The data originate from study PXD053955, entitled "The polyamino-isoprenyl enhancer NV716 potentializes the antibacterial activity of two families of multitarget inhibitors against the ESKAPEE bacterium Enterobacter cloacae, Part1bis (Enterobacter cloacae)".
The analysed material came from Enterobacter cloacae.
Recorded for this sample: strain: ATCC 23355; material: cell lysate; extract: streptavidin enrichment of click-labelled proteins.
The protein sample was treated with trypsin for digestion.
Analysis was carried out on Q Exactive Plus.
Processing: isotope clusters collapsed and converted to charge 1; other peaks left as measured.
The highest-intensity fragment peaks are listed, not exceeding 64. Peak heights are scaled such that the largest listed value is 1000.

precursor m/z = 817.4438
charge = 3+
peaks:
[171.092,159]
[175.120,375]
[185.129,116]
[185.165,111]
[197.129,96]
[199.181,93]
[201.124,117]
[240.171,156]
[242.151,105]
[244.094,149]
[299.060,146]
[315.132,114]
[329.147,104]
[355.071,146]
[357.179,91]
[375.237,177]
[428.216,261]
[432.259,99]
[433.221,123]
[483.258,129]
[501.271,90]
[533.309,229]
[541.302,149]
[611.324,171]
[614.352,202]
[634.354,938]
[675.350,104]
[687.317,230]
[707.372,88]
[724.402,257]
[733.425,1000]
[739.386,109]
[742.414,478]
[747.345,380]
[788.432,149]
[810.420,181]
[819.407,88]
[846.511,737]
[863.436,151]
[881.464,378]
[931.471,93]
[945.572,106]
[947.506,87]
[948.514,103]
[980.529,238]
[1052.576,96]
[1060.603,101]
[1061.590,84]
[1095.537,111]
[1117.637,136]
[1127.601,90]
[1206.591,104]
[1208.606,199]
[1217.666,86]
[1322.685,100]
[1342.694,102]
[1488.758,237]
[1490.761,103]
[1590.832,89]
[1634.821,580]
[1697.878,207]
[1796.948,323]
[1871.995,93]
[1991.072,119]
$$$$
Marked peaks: 611.32 is y6, 739.39 is y7, 810.42 is y8, 881.46 is y9, 980.53 is y10, 1127.60 is y11, 1342.69 is y13, 707.37 is y14^2, 1697.88 is y18, 1796.95 is y19, 185.13 is b2, 428.22 is b4, 541.30 is b5
Sequence: IADQLIVGGGIANTFVAAQGHNVGK - confident
PTMs: none
Chemical formula: C108H176N32O33
Bond coverage: 13 of 24
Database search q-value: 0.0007
Observed mass: 2449.310 Da
Residues the ladder does not order: I1-A2, D3-Q4, G8-I11, N13-T14, G20-K25